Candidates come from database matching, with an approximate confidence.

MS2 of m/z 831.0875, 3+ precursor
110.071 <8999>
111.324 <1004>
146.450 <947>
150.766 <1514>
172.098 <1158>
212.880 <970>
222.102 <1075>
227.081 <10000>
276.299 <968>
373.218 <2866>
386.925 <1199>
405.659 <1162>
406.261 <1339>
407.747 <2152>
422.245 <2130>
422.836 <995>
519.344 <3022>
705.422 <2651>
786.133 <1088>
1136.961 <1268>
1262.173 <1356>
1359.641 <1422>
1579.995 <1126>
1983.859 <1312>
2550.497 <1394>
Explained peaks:
- 373.218: y3
- 406.261: b1
- 519.344: b2
- 705.422: b3
- 110.071: imm. H
Call: (+304.21)-TLWHVQDEMDLM(+15.99)WIPTR (low); (+304.21)-TLWHVQDEM(+15.99)DLMWIPTR (low)
Positional isomers that this scan does not fully resolve.
Observed mass: 2490.241 Da

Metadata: Digested with trypsin. Spectra from Orbitrap Exploris 480. Fragment m/z values are singly charged equivalents where a charge could be assigned, and as recorded otherwise.